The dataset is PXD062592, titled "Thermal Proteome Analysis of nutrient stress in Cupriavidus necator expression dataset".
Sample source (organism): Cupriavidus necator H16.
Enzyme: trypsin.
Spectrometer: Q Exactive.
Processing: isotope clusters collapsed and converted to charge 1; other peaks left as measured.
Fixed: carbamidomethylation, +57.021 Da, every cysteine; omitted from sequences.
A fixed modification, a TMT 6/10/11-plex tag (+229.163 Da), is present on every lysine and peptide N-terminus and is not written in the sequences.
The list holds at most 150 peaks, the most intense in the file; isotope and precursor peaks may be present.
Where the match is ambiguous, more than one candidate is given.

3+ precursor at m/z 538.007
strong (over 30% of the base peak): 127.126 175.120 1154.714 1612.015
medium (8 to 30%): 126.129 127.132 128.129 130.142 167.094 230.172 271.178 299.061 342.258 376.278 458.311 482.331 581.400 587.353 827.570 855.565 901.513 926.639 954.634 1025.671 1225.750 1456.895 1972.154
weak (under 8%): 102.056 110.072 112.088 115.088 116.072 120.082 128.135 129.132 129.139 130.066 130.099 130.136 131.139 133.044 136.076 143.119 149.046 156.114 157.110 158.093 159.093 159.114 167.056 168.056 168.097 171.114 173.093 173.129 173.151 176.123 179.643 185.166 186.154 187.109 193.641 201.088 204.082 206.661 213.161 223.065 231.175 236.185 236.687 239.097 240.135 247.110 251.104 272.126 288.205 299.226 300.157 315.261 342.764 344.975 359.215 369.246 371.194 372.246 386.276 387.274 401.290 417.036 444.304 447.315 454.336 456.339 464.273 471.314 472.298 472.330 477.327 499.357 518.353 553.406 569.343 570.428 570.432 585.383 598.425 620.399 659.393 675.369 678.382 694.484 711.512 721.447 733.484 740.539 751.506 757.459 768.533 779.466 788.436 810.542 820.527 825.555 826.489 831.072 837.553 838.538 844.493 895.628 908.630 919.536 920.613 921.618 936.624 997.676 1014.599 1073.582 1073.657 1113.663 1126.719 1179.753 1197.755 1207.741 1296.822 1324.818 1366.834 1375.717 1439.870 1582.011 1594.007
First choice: RLVLGSVAEAVIR, confident
Modifications: only the fixed ones
Calculated monoisotopic mass: 1611.0035 Da
Matched intensity: 71%
Bond coverage: 12 of 12
Order not fixed by the main ion series: none
Matched peaks:
ion	m/z
Imm-E	102.056
Imm-R-NH3	112.088
reporter	126.129
reporter	127.126
reporter	127.132
reporter	128.129
reporter	128.135
reporter	129.132
reporter	129.139
reporter	130.136
reporter	130.142
reporter	131.139
int(LG-CO)	143.119
y1-H2O	157.110
y1-NH3	158.093
int(SV-CO)	159.114
int(LG)	171.114
int(AE-CO)	173.093
y1	175.120
y1 M+1	176.123
int(LV-CO)	185.166
int(SV)	187.109
b1++	193.641
int(AE)	201.088
int(LV)	213.161
intact tag	230.172
intact tag M+1	231.175
y2-NH3	271.178
int(AEA)	272.126
y2	288.205
int(VAE)	300.157
int(VAEA)	371.194
b1	386.276
y3	387.274
y4	458.311
b2-NH3	482.331
b2	499.357
y5-H2O	569.343
a3	570.432
b3-NH3	581.400
y5	587.353
b3	598.425
b4-NH3	694.484
b4	711.512
a5	740.539
b5-NH3	751.506
y7	757.459
b5	768.533
y8-H2O	826.489
a6	827.570
b6-H2O	837.553
b6-NH3	838.538
y8	844.493
b6	855.565
y9	901.513
a7	926.639
b7-H2O	936.624
b7	954.634
a8	997.676
y10	1014.599
b8	1025.671
y11	1113.663
a9	1126.719
b9	1154.714
a10	1197.755
b10-H2O	1207.741
b10	1225.750
a11	1296.822
b11	1324.818
precursor	1612.015